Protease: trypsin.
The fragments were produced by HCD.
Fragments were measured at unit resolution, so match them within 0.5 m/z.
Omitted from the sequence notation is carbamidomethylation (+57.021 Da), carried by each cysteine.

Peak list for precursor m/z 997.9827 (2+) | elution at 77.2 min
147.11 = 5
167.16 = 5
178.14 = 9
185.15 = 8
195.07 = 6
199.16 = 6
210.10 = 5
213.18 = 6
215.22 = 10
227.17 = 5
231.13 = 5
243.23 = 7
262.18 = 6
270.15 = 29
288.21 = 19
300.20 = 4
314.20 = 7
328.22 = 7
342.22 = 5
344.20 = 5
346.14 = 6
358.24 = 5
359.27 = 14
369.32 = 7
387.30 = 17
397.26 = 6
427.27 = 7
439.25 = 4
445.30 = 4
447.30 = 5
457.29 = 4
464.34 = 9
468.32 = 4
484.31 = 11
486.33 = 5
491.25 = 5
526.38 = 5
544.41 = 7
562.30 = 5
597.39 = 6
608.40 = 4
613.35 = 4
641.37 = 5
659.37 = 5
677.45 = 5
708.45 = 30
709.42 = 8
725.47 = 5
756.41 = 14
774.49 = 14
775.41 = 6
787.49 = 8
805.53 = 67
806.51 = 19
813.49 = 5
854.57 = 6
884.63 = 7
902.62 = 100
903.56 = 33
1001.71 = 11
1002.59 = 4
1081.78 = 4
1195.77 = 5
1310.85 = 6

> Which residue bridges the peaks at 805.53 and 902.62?
A difference of 97.09 is observed; it matches proline (P), residue mass 97.05.

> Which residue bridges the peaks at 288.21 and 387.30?
gap=99.09; residue=valine (V); residue mass=99.07

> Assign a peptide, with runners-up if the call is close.
SSLVVDETYVPPPFSDDK
Est. probability: 99%

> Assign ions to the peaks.
- 262.18: y2
- 464.34: y4
- 708.45: y6
- 805.53: y7
- 902.62: y8
- 1001.71: y9
- 854.57: y15++
- 288.21: b3
- 387.30: b4
- 486.33: b5
- 447.30: y4-NH3
- 787.49: y7-H2O
- 884.63: y8-H2O
- 270.15: b3-H2O
- 369.32: b4-H2O
- 468.32: b5-H2O
- 813.49: b8-H2O
- 359.27: y3-H2O or a4
- 709.42: y6 13C
- 806.51: y7 13C
- 903.56: y8 13C
- 1002.59: y9 13C

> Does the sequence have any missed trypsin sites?
No.

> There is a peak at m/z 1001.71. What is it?
It is y9 at m/z 1001.71: the last 9 residues (VPPPFSDDK), charge 1+.